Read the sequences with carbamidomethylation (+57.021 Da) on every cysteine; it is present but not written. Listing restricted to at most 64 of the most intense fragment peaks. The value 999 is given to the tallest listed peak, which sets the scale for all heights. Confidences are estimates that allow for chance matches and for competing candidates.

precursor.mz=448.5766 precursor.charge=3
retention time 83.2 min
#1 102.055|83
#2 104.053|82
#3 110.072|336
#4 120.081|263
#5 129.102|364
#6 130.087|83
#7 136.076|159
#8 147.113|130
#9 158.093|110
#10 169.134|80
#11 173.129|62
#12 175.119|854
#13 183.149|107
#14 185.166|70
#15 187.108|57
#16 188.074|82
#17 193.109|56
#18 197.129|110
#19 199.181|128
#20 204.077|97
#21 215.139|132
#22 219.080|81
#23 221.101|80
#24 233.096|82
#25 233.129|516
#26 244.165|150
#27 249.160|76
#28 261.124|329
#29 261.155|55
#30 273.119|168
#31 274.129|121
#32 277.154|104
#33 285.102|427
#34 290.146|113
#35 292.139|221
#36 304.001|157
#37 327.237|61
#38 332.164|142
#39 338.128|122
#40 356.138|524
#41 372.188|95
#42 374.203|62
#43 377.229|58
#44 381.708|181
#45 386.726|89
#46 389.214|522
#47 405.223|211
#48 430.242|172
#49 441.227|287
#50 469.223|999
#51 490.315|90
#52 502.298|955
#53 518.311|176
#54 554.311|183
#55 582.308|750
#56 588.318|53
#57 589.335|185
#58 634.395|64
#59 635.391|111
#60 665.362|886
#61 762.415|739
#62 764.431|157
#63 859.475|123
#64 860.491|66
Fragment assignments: y1 +R 175.119, y2 +D 290.146, y3 +V 389.214, y4 +I 502.298, y5 +Y 665.362, y6 +P 762.415, y6^2 381.708, b2 +HM[+15.9949] 285.102, b3 +A 356.138, b4 +L 469.223, b5 +I 582.308, y1-17 158.093, y2-17 273.119, y3-17 372.188, b2-64 221.101, b3-64 292.139, b3-18 338.128, b4-64 405.223, b5-64 518.311, a4 441.227, a5 554.311, M[+15.9949]A internal 219.080, PY-28 internal 233.129, YI-28 internal 249.160, PY internal 261.124, YI internal 277.154, M[+15.9949]AL internal 332.164, Imm-M 104.053, Imm-H 110.072, Imm-Y 136.076
Top hit: HM[+15.9949]ALIPYIVDR
Match probability: 99%
Lower-ranked matches: -
Molecular formula: C61H98N16O16S; Calculated monoisotopic mass: 1342.7067 Da; Error: +0.9 ppm; Matched intensity: 73%; Backbone bonds with an ion: 9 of 10; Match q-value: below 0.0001; Protein match: Small ribosomal subunit protein bS18 (rpsR, A0AAI8ML97); Neutral mass: 1342.708 Da

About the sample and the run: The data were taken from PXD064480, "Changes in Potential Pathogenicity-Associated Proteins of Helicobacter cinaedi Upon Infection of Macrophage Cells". The analysed material came from Helicobacter cinaedi CCUG 18818 = ATCC BAA-847. Conditions of this sample: strain: ATCC BAA-847. The sample was digested using trypsin. Instrument | Q Exactive HF.